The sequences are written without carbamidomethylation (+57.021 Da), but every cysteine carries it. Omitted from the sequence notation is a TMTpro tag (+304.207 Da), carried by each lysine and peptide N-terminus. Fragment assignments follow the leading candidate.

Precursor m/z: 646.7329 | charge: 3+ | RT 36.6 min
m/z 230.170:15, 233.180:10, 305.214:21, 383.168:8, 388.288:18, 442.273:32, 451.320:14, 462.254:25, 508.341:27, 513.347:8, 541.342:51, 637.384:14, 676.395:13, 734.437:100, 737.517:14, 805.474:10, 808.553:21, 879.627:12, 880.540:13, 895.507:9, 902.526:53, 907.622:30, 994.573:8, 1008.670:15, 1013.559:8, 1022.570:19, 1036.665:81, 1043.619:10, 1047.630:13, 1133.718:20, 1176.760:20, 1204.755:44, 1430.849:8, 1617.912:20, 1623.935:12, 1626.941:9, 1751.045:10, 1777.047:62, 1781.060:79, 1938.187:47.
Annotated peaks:
| m/z | ion |
|---|---|
| 305.214 | cleaved tag |
| 451.320 | y1 |
| 508.341 | y2 |
| 637.384 | y3 |
| 734.437 | y4 |
| 737.517 | b1 |
| 805.474 | y5 |
| 808.553 | b2 |
| 879.627 | a3 |
| 902.526 | y6 |
| 907.622 | b3 |
| 1008.670 | a4 |
| 1013.559 | y7-18 |
| 1036.665 | b4 |
| 1133.718 | b5 |
| 1176.760 | a6 |
| 1204.755 | b6 |
| 1430.849 | b8 |
| 1938.187 | prec |
Leading candidate: KAVEPAPEGK
Reliability: almost certain
Runners-up: -
Mods: only the fixed ones; Chemical formula: C69[13C]21H151N15[15N]6O24; Calculated mass: 1937.1767 Da; Error: +0.1 ppm; Share of listed intensity explained: 56%; Cleavages seen: 9 of 9; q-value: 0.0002; Neutral mass: 1937.177 Da

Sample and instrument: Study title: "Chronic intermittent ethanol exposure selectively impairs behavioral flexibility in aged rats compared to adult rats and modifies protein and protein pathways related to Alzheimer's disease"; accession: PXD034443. Taxon: Rattus norvegicus. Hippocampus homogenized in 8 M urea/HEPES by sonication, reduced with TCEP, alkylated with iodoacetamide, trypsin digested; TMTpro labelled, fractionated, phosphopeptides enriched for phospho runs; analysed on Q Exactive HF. The sample: material: hippocampus; time: aged (70 weeks old at start); tmt mix: ethanol gavage and water gavage rats; fraction: 6. Digestion of the proteins employed trypsin. Measured on Q Exactive HF.